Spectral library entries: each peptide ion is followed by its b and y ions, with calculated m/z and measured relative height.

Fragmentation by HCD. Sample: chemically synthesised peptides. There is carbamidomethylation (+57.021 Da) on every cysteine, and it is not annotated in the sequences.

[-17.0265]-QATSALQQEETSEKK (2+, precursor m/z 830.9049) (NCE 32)
* 147.113=40 (y1+)
* 275.208=45 (y2+)
* 284.124=56 (b3+)
* 371.156=40 (b4+)
* 404.250=9 (y3+)
* 442.193=100 (b5+)
* 491.282=40 (y4+)
* 555.277=32 (b6+)
* 592.330=39 (y5+)
* 610.312=17 (y10++)
* 645.830=9 (y11++)
* 689.346=17 (y12++)
* 721.373=22 (y6+)
* 850.415=45 (y7+)
* 978.474=69 (y8+)
* 1106.532=86 (y9+)
* 1219.616=60 (y10+)
* 1290.654=12 (y11+)

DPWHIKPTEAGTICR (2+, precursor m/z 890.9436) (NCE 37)
* 175.119=12 (y1+)
* 213.087=3 (b2+)
* 399.166=6 (b3+)
* 536.225=24 (b4+)
* 566.793=2 (y10++)
* 606.303=2 (y5+)
* 649.309=6 (b5+)
* 677.340=12 (y6+)
* 691.864=6 (y12++)
* 784.904=2 (y13++)
* 806.383=2 (y7+)
* 833.430=10 (y14++)
* 907.430=5 (y8+)
* 1004.483=100 (y9+)
* 1132.578=53 (y10+)
* 1245.662=30 (y11+)
* 1382.721=7 (y12+)

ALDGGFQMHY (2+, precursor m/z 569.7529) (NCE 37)
* 182.081=2 (y1+)
* 185.128=35 (b2+)
* 300.155=6 (b3+)
* 319.140=100 (y2+)
* 450.181=28 (y3+)
* 578.239=8 (y4+)
* 725.308=6 (y5+)
* 782.329=6 (y6+)
* 839.350=20 (y7+)
* 954.377=35 (y8+)
* 1067.462=1 (y9+)

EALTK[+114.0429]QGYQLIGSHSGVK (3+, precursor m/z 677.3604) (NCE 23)
* 147.113=1 (y1+)
* 201.087=5 (b2+)
* 314.171=2 (b3+)
* 336.177=1 (y7++)
* 390.235=1 (y4+)
* 392.719=4 (y8++)
* 415.219=1 (b4+)
* 449.261=2 (y9++)
* 513.291=2 (y10++)
* 527.294=1 (y5+)
* 567.283=2 (b9++)
* 614.326=2 (y6+)
* 623.333=5 (y12++)
* 623.825=4 (b10++)
* 657.357=1 (b5+)
* 671.347=100 (y7+)
* 680.367=1 (b11++)
* 687.362=6 (y13++)
* 784.431=11 (y8+)
* 808.431=7 (y14++)
* 858.955=13 (y15++)
* 897.515=6 (y9+)
* 915.497=7 (y16++)
* 942.484=2 (b17++)
* 1005.500=1 (b8+)
* 1025.574=2 (y10+)
* 1133.559=1 (b9+)
* 1246.643=2 (b10+)

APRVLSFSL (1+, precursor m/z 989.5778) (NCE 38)
* 169.097=31 (b2+)
* 219.134=17 (y2+)
* 325.198=100 (b3+)
* 424.267=14 (b4+)
* 453.234=8 (y4+)
* 537.351=11 (b5+)
* 624.383=11 (b6+)
* 771.451=17 (b7+)
* 821.488=19 (y7+)
* 858.483=36 (b8+)
* 918.541=17 (y8+)

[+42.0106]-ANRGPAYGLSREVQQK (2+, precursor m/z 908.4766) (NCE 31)
* 147.113=13 (y1+)
* 228.098=5 (b2+)
* 275.171=21 (y2+)
* 384.199=100 (b3+)
* 403.230=14 (y3+)
* 441.220=30 (b4+)
* 502.298=18 (y4+)
* 593.310=19 (b11++)
* 604.325=6 (y10++)
* 609.310=20 (b6+)
* 631.341=11 (y5+)
* 657.831=38 (b12++)
* 688.370=18 (y12++)
* 707.365=13 (b13++)
* 716.881=19 (y13++)
* 771.395=30 (b14++)
* 772.374=26 (b7+)
* 787.442=10 (y6+)
* 794.931=12 (y14++)
* 829.395=18 (b8+)
* 835.424=71 (b15++)
* 874.474=17 (y7+)
* 942.479=27 (b9+)
* 1029.511=12 (b10+)
* 1044.580=29 (y9+)
* 1185.612=5 (b11+)
* 1207.643=20 (y10+)
* 1375.733=28 (y12+)
* 1432.754=62 (y13+)

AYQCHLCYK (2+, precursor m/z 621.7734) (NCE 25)
* 147.113=37 (y1+)
* 235.108=34 (b2+)
* 310.176=38 (y2+)
* 363.166=13 (b3+)
* 440.694=10 (y6++)
* 470.207=33 (y3+)
* 504.723=75 (y7++)
* 523.197=7 (b4+)
* 583.291=22 (y4+)
* 586.255=63 (y8++)
* 660.256=22 (b5+)
* 720.350=34 (y5+)
* 773.340=9 (b6+)
* 880.380=100 (y6+)
* 933.371=31 (b7+)
* 1008.439=70 (y7+)
* 1096.434=27 (b8+)

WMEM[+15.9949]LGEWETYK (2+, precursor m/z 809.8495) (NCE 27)
* 147.113=21 (y1+)
* 310.176=16 (y2+)
* 318.127=23 (b2+)
* 411.224=28 (y3+)
* 447.170=17 (b3+)
* 540.266=10 (y4+)
* 594.205=19 (b4+)
* 651.290=5 (y10++)
* 707.289=16 (b5+)
* 716.810=8 (y11++)
* 726.346=38 (y5+)
* 855.388=7 (y6+)
* 912.410=100 (y7+)
* 1025.494=53 (y8+)
* 1172.529=30 (y9+)
* 1301.572=71 (y10+)
* 1432.612=19 (y11+)

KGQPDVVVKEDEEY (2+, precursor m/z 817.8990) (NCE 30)
* 182.081=21 (y1+)
* 186.124=13 (b2+)
* 311.124=7 (y2+)
* 314.182=89 (b3+)
* 440.166=3 (y3+)
* 456.203=2 (y7++)
* 526.262=29 (b5+)
* 540.806=17 (b10++)
* 555.193=3 (y4+)
* 598.320=39 (b11++)
* 625.330=41 (b6+)
* 661.312=5 (y11++)
* 662.841=25 (b12++)
* 684.236=4 (y5+)
* 724.399=65 (b7+)
* 727.362=54 (b13++)
* 812.331=56 (y6+)
* 823.467=100 (b8+)
* 911.399=30 (y7+)
* 951.562=19 (b9+)
* 1010.468=17 (y8+)
* 1080.605=9 (b10+)
* 1109.536=9 (y9+)
* 1195.632=13 (b11+)
* 1224.563=2 (y10+)
* 1321.616=32 (y11+)
* 1324.674=4 (b12+)

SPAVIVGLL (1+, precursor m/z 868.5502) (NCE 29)
* 185.092=3 (b2+)
* 245.186=2 (y2+)
* 256.129=26 (b3+)
* 302.207=3 (y3+)
* 355.198=87 (b4+)
* 401.276=4 (y4+)
* 468.282=100 (b5+)
* 514.360=8 (y5+)
* 567.350=47 (b6+)
* 613.428=1 (y6+)
* 624.372=45 (b7+)
* 737.456=31 (b8+)

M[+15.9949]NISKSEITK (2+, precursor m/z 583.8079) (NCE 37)
* 147.113=55 (y1+)
* 248.160=76 (y2+)
* 262.086=92 (b2+)
* 361.245=20 (y3+)
* 375.170=53 (b3+)
* 396.727=4 (y7++)
* 403.689=3 (b7++)
* 453.269=7 (y8++)
* 462.202=9 (b4+)
* 490.287=10 (y4+)
* 510.290=10 (y9++)
* 577.319=52 (y5+)
* 590.297=3 (b5+)
* 677.329=4 (b6+)
* 705.414=22 (y6+)
* 792.446=100 (y7+)
* 806.371=17 (b7+)
* 905.530=32 (y8+)
* 919.455=6 (b8+)
* 1019.573=9 (y9+)

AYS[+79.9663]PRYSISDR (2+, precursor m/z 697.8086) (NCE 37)
* 175.119=100 (y1+)
* 235.108=4 (b2+)
* 290.146=4 (y2+)
* 377.178=6 (y3+)
* 490.262=4 (y4+)
* 497.259=99 (y8++)
* 577.294=17 (y5+)
* 740.357=43 (y6+)

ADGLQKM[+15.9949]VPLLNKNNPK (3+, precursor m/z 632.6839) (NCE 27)
* 147.113=6 (y1+)
* 187.071=17 (b2+)
* 244.093=29 (b3+)
* 244.166=29 (y2+)
* 300.677=3 (y5++)
* 357.177=15 (b4+)
* 357.698=14 (y6++)
* 358.208=11 (y3+)
* 380.687=26 (b7++)
* 414.240=23 (y7++)
* 430.221=19 (b8++)
* 470.782=2 (y8++)
* 472.251=22 (y4+)
* 478.747=31 (b9++)
* 485.235=10 (b5+)
* 519.309=100 (y9++)
* 535.289=14 (b10++)
* 568.843=9 (y10++)
* 591.831=6 (b11++)
* 600.346=22 (y5+)
* 613.330=17 (b6+)
* 642.361=14 (y11++)
* 648.853=1 (b12++)
* 706.408=26 (y12++)
* 714.389=71 (y6+)
* 760.366=24 (b7+)
* 769.922=2 (b14++)
* 770.437=23 (y13++)
* 826.943=11 (b15++)
* 827.473=58 (y7+)
* 855.490=14 (y15++)
* 859.434=44 (b8+)
* 913.004=3 (y16++)
* 940.557=15 (y8+)
* 1037.610=43 (y9+)
* 1069.571=12 (b10+)
* 1136.679=1 (y10+)
* 1182.655=2 (b11+)